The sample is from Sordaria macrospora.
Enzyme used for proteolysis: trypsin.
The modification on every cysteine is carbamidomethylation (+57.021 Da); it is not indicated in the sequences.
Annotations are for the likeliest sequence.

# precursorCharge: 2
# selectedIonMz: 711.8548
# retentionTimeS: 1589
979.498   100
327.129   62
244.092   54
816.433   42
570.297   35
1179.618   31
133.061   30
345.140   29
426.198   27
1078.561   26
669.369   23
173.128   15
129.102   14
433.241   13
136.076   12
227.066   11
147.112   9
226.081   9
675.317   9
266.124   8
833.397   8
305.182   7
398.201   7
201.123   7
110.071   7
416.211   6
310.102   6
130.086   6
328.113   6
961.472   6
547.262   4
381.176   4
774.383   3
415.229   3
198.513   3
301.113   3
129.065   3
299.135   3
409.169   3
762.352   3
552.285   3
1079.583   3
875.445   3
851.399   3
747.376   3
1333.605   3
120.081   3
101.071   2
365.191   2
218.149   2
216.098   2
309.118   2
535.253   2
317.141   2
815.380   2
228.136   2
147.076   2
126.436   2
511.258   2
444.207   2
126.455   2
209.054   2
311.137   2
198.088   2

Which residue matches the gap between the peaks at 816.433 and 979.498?
gap=163.065; residue=tyrosine (Y); residue mass=163.063

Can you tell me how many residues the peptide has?
A total of 12 residues.

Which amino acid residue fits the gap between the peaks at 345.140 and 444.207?
Subtraction gives 99.067, which matches the residue mass of valine (V) (99.068).

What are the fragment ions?
979.498	y8
327.129	b3-H2O
244.092	b2
816.433	y7
570.297	y5
1179.618	y10
345.140	b3
426.198	b4-H2O
1078.561	y9
669.369	y6
129.102	y1-H2O
433.241	y4
136.076	imm(Y)
227.066	b2-NH3
147.112	y1
226.081	b2-H2O
266.124	internal HQ
305.182	y3
201.123	y2-NH3
110.071	imm(H)
416.211	y4-NH3
130.086	y1-NH3
328.113	b3-NH3
547.262	internal YFVH
415.229	y4-H2O
552.285	y5-H2O
120.081	imm(F)
101.071	imm(Q)
365.191	internal VHQ
218.149	y2
216.098	a2
317.141	a3
511.258	internal TVYF
444.207	b4
311.137	internal YF

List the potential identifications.
DQTVYFVHQSAK (confidence 99%)

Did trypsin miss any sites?
No, none.